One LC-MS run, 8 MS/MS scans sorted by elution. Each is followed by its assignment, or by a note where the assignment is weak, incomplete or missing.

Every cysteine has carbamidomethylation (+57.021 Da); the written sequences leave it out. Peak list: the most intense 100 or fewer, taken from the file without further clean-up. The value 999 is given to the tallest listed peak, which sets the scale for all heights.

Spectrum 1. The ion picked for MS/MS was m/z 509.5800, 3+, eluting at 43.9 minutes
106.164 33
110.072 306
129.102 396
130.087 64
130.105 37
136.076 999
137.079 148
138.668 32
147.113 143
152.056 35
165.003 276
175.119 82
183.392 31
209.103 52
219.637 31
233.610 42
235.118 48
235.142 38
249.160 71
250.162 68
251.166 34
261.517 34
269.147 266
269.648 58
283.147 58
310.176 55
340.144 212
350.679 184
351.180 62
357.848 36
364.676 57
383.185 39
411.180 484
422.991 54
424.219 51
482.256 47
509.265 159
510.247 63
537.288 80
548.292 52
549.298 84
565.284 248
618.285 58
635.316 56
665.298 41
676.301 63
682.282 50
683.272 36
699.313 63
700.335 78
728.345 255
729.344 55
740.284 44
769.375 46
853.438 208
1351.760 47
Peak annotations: [(147.11, "y1+"), (310.18, "y2+"), (424.22, "y3+"), (699.31, "y5+"), (233.61, "b4++"), (565.28, "b5+"), (283.15, "b5++"), (728.35, "b6+"), (364.68, "b6++"), (129.10, "y1-H2O+"), (130.09, "y1-NH3+"), (635.32, "y5-CH4SO+"), (682.28, "y5-NH3+"), (537.29, "a5+"), (110.07, "imm H"), (136.08, "imm Y"), (130.11, "y1-H2O+ iso1"), (137.08, "imm Y iso1"), (729.34, "b6+ iso1")]
Assignment: HRDGVYVQM[+15.9949]NYK via the M+1 peak - 99%
Theoretical neutral mass: 1524.7143 Da
Bonds covered: 7 of 11
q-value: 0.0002

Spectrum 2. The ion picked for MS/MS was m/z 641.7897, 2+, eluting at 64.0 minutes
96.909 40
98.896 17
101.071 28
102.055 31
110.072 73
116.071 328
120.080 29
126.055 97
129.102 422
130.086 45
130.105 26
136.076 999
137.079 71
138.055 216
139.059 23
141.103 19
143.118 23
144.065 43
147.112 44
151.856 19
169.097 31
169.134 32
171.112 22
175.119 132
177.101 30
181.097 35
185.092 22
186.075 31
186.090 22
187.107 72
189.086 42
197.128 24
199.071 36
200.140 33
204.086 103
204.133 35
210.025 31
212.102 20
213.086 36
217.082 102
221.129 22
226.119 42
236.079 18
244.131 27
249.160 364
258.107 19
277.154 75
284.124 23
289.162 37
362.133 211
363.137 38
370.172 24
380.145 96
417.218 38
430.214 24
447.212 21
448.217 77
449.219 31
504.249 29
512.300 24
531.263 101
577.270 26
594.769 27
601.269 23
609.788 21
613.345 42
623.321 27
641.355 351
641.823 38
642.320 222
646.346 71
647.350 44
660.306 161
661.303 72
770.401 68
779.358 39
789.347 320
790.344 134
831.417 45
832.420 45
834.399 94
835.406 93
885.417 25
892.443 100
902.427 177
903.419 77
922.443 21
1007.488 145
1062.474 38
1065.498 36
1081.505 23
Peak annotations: [(175.12, "y1+"), (289.16, "y3+"), (417.22, "y4+"), (531.26, "y5+"), (660.31, "y6+"), (789.35, "y7+"), (902.43, "y8+"), (1065.50, "y9+"), (217.08, "b2+"), (380.15, "b3+"), (199.07, "b2-H2O+"), (362.13, "b3-H2O+"), (189.09, "a2+"), (249.16, "YL-CO internal"), (277.15, "YL internal"), (101.07, "imm Q"), (102.06, "imm E"), (136.08, "imm Y"), (137.08, "imm Y iso1"), (363.14, "b3-H2O+ iso1"), (790.34, "y7+ iso1")]
Assignment: DTYLEENQGGR via the M+1 peak - 99%
Theoretical neutral mass: 1280.5633 Da
Bonds covered: 8 of 10
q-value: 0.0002

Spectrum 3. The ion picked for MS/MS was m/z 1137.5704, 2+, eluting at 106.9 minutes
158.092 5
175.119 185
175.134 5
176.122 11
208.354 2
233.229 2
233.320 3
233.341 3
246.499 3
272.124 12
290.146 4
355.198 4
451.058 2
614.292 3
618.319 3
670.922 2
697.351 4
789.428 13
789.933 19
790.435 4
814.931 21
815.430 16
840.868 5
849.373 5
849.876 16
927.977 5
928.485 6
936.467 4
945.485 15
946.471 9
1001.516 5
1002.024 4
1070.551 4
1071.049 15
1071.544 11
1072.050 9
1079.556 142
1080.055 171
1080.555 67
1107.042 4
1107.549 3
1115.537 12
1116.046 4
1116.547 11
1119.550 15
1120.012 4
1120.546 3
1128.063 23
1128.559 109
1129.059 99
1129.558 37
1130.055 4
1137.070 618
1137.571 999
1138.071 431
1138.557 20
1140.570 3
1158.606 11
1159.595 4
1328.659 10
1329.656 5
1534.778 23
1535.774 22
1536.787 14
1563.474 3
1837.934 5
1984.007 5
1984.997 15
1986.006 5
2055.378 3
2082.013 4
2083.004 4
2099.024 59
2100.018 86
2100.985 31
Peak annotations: [(175.12, "y1+"), (290.15, "y2+"), (618.32, "y5+"), (945.49, "y8+"), (1158.61, "y10+"), (814.93, "y14++"), (927.98, "y16++"), (1001.52, "y17++"), (1079.56, "y19++"), (272.12, "b3+"), (1115.54, "b10+"), (1328.66, "b12+"), (1984.01, "b18+"), (2099.02, "b19+"), (158.09, "y1-NH3+"), (1837.93, "y16-NH3+"), (1985.00, "y17-NH3+"), (1070.55, "y19-H2O++"), (1071.05, "y19-NH3++"), (2082.01, "b19-NH3+"), (1128.06, "precursor-H2O++"), (1128.56, "precursor-NH3++"), (1137.07, "precursor++"), (355.20, "PEK internal"), (697.35, "PEKVNE internal"), (176.12, "y1+ iso1"), (815.43, "y14++ iso1"), (928.49, "y16++ iso1"), (1002.02, "y17++ iso1"), (1071.54, "y19-NH3++ iso1"), (1072.05, "y19-NH3++ iso2"), (1080.06, "y19++ iso1"), (1080.56, "y19++ iso2"), (1116.55, "b10+ iso1"), (1129.06, "precursor-NH3++ iso1"), (1129.56, "precursor-NH3++ iso2"), (1130.06, "precursor-NH3++ iso3"), (1137.57, "precursor++ iso1"), (1138.07, "precursor++ iso2"), (1329.66, "b12+ iso1"), (1986.01, "y17-NH3+ iso1"), (2083.00, "b19-NH3+ iso1"), (2100.02, "b19+ iso1")]
Assignment: DGVFPEKVNEGRPMVNTIDR via the M+1 peak - 90%
Theoretical neutral mass: 2272.1270 Da
Bonds covered: 9 of 19
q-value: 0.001

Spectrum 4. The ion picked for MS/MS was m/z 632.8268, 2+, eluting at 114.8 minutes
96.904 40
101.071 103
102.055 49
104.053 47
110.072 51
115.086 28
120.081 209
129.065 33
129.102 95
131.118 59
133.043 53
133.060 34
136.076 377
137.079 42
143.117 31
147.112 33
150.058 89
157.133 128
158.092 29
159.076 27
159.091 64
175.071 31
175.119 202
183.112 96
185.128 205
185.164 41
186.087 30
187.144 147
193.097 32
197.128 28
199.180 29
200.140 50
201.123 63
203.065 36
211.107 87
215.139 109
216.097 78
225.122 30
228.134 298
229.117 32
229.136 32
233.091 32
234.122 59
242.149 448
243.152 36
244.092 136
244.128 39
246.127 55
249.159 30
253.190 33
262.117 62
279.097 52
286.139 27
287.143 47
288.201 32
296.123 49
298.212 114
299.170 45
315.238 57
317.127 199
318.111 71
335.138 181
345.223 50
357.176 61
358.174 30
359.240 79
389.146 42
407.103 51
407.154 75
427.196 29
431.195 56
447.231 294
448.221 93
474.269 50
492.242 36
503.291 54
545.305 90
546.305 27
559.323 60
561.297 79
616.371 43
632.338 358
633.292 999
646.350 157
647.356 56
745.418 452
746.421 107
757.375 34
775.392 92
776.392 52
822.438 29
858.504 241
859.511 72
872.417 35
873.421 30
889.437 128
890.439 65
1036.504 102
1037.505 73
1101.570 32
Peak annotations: [(175.12, "y1+"), (288.20, "y2+"), (345.22, "y3+"), (474.27, "y4+"), (561.30, "y5+"), (745.42, "y7+"), (858.50, "y8+"), (279.10, "b2+"), (407.15, "b3+"), (158.09, "y1-NH3+"), (389.15, "b3-H2O+"), (298.21, "ILA internal"), (357.18, "N[+0.9840]QI internal"), (101.07, "imm Q"), (102.06, "imm E"), (136.08, "imm Y"), (137.08, "imm Y iso1"), (746.42, "y7+ iso1"), (859.51, "y8+ iso1")]
Assignment: YN[+0.9840]QILASEGIR - 99%
Theoretical neutral mass: 1263.6459 Da
Bonds covered: 8 of 10
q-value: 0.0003

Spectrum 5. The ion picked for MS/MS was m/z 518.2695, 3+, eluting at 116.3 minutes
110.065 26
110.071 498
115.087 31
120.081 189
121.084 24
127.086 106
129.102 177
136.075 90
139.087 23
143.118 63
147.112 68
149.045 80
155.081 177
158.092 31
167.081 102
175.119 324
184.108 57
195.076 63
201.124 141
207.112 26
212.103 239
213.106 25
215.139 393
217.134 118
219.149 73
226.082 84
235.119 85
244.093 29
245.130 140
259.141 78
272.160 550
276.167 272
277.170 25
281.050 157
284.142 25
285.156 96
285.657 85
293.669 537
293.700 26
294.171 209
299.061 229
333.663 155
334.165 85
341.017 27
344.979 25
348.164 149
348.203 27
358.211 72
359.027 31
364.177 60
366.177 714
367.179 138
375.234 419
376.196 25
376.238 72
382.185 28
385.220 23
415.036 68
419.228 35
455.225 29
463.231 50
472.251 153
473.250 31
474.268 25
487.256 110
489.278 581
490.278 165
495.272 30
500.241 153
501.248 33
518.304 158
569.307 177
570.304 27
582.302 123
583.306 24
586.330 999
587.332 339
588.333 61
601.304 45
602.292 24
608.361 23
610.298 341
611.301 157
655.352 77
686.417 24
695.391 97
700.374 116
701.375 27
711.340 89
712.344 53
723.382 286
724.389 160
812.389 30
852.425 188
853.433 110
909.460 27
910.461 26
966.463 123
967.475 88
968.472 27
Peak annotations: -
Assignment: unassigned

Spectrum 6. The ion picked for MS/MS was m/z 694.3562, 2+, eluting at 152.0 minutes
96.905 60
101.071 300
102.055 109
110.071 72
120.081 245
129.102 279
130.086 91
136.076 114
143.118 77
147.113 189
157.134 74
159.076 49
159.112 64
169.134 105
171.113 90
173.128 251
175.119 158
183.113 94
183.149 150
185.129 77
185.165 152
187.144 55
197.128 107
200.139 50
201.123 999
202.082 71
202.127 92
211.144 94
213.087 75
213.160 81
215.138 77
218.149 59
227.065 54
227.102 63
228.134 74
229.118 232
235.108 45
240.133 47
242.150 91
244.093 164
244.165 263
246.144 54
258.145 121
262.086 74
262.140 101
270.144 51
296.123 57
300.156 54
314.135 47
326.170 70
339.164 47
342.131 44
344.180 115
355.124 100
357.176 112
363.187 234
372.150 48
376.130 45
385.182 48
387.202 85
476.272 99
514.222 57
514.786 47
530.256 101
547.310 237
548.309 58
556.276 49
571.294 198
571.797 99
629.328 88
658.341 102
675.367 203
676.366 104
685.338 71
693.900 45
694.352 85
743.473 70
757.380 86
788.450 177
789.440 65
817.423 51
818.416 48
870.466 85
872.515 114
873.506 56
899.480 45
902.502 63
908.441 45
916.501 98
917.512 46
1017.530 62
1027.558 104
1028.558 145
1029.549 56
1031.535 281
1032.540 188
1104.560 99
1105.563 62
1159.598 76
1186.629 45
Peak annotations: -
Assignment: none found

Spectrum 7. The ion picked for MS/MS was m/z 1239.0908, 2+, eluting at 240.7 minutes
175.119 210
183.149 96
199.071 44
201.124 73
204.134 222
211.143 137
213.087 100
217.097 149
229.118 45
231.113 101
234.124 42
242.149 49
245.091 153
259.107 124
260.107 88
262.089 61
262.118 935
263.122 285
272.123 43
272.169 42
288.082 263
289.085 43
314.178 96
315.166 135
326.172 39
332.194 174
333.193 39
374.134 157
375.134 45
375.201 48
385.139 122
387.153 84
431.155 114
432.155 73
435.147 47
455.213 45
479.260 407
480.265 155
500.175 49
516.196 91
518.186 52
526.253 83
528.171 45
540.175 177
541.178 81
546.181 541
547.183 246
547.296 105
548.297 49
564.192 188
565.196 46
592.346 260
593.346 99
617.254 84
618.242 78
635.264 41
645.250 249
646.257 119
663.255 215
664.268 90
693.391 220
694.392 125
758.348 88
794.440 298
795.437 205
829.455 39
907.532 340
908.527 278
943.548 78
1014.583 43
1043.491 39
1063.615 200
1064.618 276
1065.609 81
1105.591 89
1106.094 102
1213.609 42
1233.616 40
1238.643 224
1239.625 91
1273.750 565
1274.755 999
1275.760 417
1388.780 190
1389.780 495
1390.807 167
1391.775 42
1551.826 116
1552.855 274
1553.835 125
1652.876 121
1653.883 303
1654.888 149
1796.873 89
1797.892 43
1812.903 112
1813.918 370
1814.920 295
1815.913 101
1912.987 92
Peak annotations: [(204.13, "y2+"), (332.19, "y3+"), (479.26, "y4+"), (592.35, "y5+"), (693.39, "y6+"), (794.44, "y7+"), (907.53, "y8+"), (1063.62, "y10+"), (1273.75, "y12+"), (1388.78, "y13+"), (1551.83, "y14+"), (1652.88, "y15+"), (1812.90, "y16+"), (564.19, "b5+"), (663.26, "b6+"), (315.17, "y3-NH3+"), (259.11, "b2-H2O+"), (374.13, "b3-H2O+"), (431.16, "b4-H2O+"), (546.18, "b5-H2O+"), (645.25, "b6-H2O+"), (635.26, "a6+"), (272.12, "GDV internal"), (288.08, "DGD internal"), (326.17, "DPL internal"), (375.13, "DVC internal"), (387.15, "DGDV internal"), (432.16, "GDVC internal"), (435.15, "FDGD internal"), (540.18, "CTYD internal"), (289.09, "DGD internal iso1"), (480.27, "y4+ iso1"), (541.18, "CTYD internal iso1"), (547.18, "b5-H2O+ iso1"), (565.20, "b5+ iso1"), (593.35, "y5+ iso1"), (646.26, "b6-H2O+ iso1"), (694.39, "y6+ iso1"), (795.44, "y7+ iso1"), (908.53, "y8+ iso1"), (1064.62, "y10+ iso1"), (1274.76, "y12+ iso1"), (1275.76, "y12+ iso2"), (1389.78, "y13+ iso1"), (1653.88, "y15+ iso1"), (1654.89, "y15+ iso2"), (1813.92, "y16+ iso1"), (1814.92, "y16+ iso2"), (1815.91, "y16+ iso3")]
Assignment: EFDGDVCTYDPLGVLTTLFQGK via the M+2 peak - 99%
Theoretical neutral mass: 2474.1675 Da
Bonds covered: 14 of 21
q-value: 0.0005

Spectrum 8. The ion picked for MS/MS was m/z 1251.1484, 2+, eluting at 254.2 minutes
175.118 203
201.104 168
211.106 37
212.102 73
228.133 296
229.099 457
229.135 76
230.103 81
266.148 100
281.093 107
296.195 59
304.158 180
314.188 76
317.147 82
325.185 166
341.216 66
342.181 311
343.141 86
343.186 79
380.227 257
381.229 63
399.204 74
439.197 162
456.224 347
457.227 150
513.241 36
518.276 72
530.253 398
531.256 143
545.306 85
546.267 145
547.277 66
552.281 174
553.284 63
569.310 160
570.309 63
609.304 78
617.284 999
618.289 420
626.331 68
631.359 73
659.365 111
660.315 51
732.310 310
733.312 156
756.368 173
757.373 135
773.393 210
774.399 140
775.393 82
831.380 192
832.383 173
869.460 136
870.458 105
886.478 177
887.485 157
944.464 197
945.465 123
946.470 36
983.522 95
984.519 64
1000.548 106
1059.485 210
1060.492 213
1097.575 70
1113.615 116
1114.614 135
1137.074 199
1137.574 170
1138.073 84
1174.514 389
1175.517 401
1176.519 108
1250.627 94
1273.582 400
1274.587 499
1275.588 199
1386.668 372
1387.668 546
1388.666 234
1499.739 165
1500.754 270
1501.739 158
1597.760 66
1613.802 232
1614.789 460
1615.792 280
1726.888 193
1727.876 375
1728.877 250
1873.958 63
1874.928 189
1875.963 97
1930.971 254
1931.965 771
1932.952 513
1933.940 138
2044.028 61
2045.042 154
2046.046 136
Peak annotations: [(175.12, "y1+"), (304.16, "y2+"), (530.25, "y4+"), (617.28, "y5+"), (732.31, "y6+"), (831.38, "y7+"), (944.46, "y8+"), (1059.49, "y9+"), (1174.51, "y10+"), (1273.58, "y11+"), (1386.67, "y12+"), (1499.74, "y13+"), (1614.79, "y14+"), (1727.88, "y15+"), (1874.93, "y16+"), (1931.97, "y17+"), (2045.04, "y18+"), (1137.07, "y20++"), (228.13, "b2+"), (325.19, "b3+"), (456.22, "b4+"), (569.31, "b5+"), (626.33, "b6+"), (773.39, "b7+"), (886.48, "b8+"), (1597.76, "y14-NH3+"), (211.11, "b2-NH3+"), (439.20, "b4-NH3+"), (552.28, "b5-NH3+"), (609.30, "b6-NH3+"), (756.37, "b7-NH3+"), (869.46, "b8-NH3+"), (1097.58, "b10-NH3+"), (1250.63, "precursor++"), (201.10, "PM-CO internal"), (212.10, "NP internal"), (229.10, "PM internal"), (342.18, "PMI internal"), (343.14, "NPM internal"), (399.20, "PMIG internal"), (229.14, "b2+ iso1"), (230.10, "PM internal iso1"), (343.19, "PMI internal iso1"), (457.23, "b4+ iso1"), (531.26, "y4+ iso1"), (553.28, "b5-NH3+ iso1"), (570.31, "b5+ iso1"), (618.29, "y5+ iso1"), (733.31, "y6+ iso1"), (757.37, "b7-NH3+ iso1"), (774.40, "b7+ iso1"), (832.38, "y7+ iso1"), (870.46, "b8-NH3+ iso1"), (887.49, "b8+ iso1"), (945.47, "y8+ iso1"), (946.47, "y8+ iso2"), (1060.49, "y9+ iso1"), (1137.57, "y20++ iso1"), (1138.07, "y20++ iso2"), (1175.52, "y10+ iso1"), (1176.52, "y10+ iso2"), (1274.59, "y11+ iso1"), (1275.59, "y11+ iso2"), (1387.67, "y12+ iso1"), (1388.67, "y12+ iso2"), (1500.75, "y13+ iso1"), (1615.79, "y14+ iso1"), (1728.88, "y15+ iso1"), (2046.05, "y18+ iso1")]
Assignment: LNPMIGFLN[+0.9840]LLVDDIVDSPEER via the M+1 peak - 75% / LNPMIGFLNLLVDDIVDSPEER via the M+2 peak - 15%

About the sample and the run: Stable isotope probing with 13C-bicarbonate combined with metaproteomics was used to follow carbon transfer from the cyanobacterium Candidatus Phormidium alkaliphilum to heterotrophic members of an alkaliphilic soda-lake consortium. Cultures from a stirred photobioreactor received 2% 13C bicarbonate under a 16:8 h light:dark cycle. Samples were taken initially and at the end of each day and night over two days. Cell pellets lysed in SDT buffer with bead beating and heating; FASP tryptic digestion; nanoLC on 50 cm PepMap C18 column, 260 min gradient, Q Exactive Plus Orbitrap; 13C/12C of peptides by Calis-p. Digestion was done with trypsin. The fragments were produced by HCD.